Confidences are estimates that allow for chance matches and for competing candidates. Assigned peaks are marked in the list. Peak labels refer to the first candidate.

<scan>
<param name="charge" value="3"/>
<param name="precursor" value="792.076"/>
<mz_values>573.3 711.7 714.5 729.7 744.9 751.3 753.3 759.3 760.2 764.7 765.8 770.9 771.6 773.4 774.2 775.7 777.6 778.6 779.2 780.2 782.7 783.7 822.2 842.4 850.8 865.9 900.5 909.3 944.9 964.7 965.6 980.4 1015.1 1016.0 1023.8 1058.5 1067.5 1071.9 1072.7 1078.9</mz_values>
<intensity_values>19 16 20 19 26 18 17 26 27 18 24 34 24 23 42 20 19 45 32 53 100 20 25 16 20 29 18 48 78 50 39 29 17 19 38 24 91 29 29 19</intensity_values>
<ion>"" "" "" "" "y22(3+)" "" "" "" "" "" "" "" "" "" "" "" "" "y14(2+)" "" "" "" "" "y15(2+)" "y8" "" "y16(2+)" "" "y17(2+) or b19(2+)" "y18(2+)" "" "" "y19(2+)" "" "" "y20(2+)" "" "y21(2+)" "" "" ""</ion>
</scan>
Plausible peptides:
- AAVSSAASSSPDYKPLDLGPAELK | 0.90
Elemental formula: C104H168N26O37 | Bond coverage: 9 of 23 | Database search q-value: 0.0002 | Protein's organism: Selaginella moellendorffii | Stretches of unproven order: A7-S8, P11-L16, D17-K24

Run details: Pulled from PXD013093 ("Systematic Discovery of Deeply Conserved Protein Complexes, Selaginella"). The sample under study is from Selaginella moellendorffii. Experimental condition: run type: fraction series; material: green tissue; extract: native protein extract, size exclusion chromatography; fraction: SEC fraction 06. Protease for the digest: trypsin. These spectra were measured on Orbitrap Fusion Lumos. MS2 resolution: low (0.5 m/z tolerance).